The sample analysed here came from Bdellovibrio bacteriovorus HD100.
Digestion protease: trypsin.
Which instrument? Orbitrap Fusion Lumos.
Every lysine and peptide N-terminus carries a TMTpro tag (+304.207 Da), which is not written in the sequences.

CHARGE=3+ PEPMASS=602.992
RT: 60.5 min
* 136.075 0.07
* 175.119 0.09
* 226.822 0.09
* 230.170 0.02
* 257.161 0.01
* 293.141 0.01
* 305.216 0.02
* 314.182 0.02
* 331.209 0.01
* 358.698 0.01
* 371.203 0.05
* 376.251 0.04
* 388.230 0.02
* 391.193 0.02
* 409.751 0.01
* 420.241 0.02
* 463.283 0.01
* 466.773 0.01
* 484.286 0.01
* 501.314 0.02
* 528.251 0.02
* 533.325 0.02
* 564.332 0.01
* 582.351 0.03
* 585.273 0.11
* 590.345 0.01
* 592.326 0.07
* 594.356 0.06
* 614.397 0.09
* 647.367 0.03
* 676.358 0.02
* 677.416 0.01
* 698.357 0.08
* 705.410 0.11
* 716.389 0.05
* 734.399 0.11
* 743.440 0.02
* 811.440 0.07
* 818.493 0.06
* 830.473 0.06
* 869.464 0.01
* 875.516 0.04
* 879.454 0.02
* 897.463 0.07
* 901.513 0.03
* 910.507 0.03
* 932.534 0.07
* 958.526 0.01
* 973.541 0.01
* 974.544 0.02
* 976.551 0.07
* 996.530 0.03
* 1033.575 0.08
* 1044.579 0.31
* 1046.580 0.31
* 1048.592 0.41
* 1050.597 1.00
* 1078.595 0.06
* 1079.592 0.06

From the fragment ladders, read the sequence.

Since the precursor at m/z 602.992 has charge 3+, its neutral mass is 1805.954 Da.

Take water plus a proton (19.018) as the start and read the y series from the C-terminus:
y1 175.119: +156.101 = R
y3 391.193: +216.074 = a gap that could be C + L/I, or D + T, or E + S
y4 528.251: +137.058 = H
y5 585.273: +57.022 = G
y6 698.357: +113.084 = L/I
y7 811.440: +113.083 = L/I
y8 910.507: +99.067 = V
Subtracting the last y ion from MH+: 896.45 = residues left unassigned

We read the b series from the N-terminus, starting from a proton (1.007):
b1 420.241: +419.234 = D with the terminal +304.21
b2 533.325: +113.084 = L/I
b3 590.345: +57.020 = G
b4 647.367: +57.022 = G
b5 734.399: +87.032 = S
b6 897.463: +163.064 = Y
b7 996.530: +99.067 = V

Partial sequence: DLGGSYVLLGH[216.074]R. I and L are not distinguished.

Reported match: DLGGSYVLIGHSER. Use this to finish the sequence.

SE accounts for the 216.074 gap (calc. 216.075).
Calculated mass 1805.960 Da; observed 1805.954 Da.

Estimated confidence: very high
Annotation:
* 136.075 = Imm-Y
* 175.119 = y1
* 293.141 = y5++
* 305.216 = intact tag
* 391.193 = y3
* 420.241 = b1
* 528.251 = y4
* 533.325 = b2
* 585.273 = y5
* 590.345 = b3
* 647.367 = b4
* 698.357 = y6
* 716.389 = b5-H2O
* 734.399 = b5
* 811.440 = y7
* 869.464 = a6
* 879.454 = b6-H2O
* 897.463 = b6
* 910.507 = y8
* 996.530 = b7
Probable co-eluting peptide: ASELLGGVR (2+, m/z 603.36): y3 331.209, y4 388.230, b2 463.283, y5 501.314, b3 592.326, y6 614.397, b4 705.410, y7 743.440, b5 818.493, y8 830.473, b6 875.516, b7 932.534